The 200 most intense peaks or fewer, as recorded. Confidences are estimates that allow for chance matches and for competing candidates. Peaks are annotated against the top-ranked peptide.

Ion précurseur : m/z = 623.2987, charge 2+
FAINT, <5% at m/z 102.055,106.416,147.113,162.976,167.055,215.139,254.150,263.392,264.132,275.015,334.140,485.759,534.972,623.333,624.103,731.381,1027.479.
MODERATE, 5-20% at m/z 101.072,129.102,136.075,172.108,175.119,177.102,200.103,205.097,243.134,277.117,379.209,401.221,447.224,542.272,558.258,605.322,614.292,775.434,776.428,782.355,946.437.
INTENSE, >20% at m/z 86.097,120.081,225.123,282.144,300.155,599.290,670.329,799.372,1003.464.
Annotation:
799.372 y_7
670.329 y_6
282.144 b_3-H2O
599.290 y_5
300.155 b_3
120.081 Imm-F
1003.464 y_9
86.097 Imm-L/I
225.123 b_2-H2O
379.209 y_3
946.437 y_8
447.224 b_4
177.102 internal GF-CO
243.134 b_2
614.292 parent-H2O++
205.097 internal GF
175.119 y_1
277.117 internal FE
542.272 y_4
136.075 Imm-Y
558.258 b_5-H2O
215.139 a_2
334.140 internal GFE
102.055 Imm-E
Putative IDs:
#1 [Formyl]-ITGFEAGYGFR, highly likely, 85%
#2 something unlisted, less likely, 15%
Formula: C58H80N14O17 | Precursor mass error: +0.2 ppm

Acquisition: The sample was obtained from Flavobacterium johnsoniae. Sample conditions: strain: CJ1827 (streptomycin-resistant derivative of ATCC 17061); material: cell lysate; medium: Casitone Yeast Extract (CYE); extract: anti-GFP co-immunoprecipitation after DSSO cross-linking. The digesting enzyme was trypsin. Acquisition instrument: Q Exactive Plus. The peak lists were processed by MaxQuant, which moves fragments of known charge to their 1+ m/z.